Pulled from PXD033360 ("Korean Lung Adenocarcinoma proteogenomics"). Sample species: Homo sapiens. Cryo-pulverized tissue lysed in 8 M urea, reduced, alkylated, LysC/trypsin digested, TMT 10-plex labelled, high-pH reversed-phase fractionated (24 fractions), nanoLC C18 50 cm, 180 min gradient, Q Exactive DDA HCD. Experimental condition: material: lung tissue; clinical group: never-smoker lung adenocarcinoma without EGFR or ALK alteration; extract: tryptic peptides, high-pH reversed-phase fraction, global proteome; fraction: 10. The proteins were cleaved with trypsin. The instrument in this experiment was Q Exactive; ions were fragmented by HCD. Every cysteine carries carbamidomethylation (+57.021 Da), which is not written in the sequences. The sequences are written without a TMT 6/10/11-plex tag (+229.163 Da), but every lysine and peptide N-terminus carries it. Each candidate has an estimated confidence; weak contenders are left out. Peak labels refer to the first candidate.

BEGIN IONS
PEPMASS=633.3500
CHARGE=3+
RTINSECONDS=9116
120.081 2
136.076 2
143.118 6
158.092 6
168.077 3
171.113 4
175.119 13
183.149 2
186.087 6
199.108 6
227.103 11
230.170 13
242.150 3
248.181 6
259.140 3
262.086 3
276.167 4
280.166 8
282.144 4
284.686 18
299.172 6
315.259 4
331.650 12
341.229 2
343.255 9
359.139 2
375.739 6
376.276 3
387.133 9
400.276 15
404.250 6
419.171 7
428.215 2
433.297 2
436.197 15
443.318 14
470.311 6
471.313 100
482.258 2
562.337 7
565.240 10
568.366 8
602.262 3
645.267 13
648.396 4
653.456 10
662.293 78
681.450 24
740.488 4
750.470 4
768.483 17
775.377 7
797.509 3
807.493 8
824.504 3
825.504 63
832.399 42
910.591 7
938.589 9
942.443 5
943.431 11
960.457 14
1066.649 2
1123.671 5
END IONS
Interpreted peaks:
- 175.12: y1 +R
- 276.17: y2 +T
- 436.20: y3 +C
- 565.24: y4 +E
- 662.29: y5 +P
- 331.65: y5(2+)
- 775.38: y6 +L
- 832.40: y7 +G
- 960.46: y8 +Q
- 343.26: b1 +L
- 400.28: b2 +G
- 471.31: b3 +A
- 568.37: b4 +P
- 681.45: b5 +L
- 768.48: b6 +S
- 825.50: b7 +G
- 938.59: b8 +L
- 1066.65: b9 +Q
- 1123.67: b10 +G
- 158.09: y1-17
- 259.14: y2-17
- 419.17: y3-17
- 645.27: y5-17
- 942.44: y8-18
- 943.43: y8-17
- 750.47: b6-18
- 807.49: b7-18
- 315.26: a1
- 443.32: a3
- 653.46: a5
- 740.49: a6
- 797.51: a7
- 910.59: a8
- 143.12: internal GL-28
- 171.11: internal GL
- 186.09: internal QG
- 199.11: internal PE-28
- 227.10: internal PE
- 242.15: internal LQ
- 262.09: internal CT
- 299.17: internal GLQ
- 387.13: internal PEC
- 230.17: intact tag
Candidate peptides:
1) LGAPLSGLQGLPECTR (almost certain)
Mods: only the fixed ones | Molecular formula: C79[13C]4H141N22[15N]O25S | Calculated monoisotopic mass: 1897.0294 Da | Error: -0.7 ppm | Bonds covered: 15 of 15 | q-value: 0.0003 | Protein: PDZ and LIM domain protein 4 (PDLIM4, P50479) | Position in protein: 242-257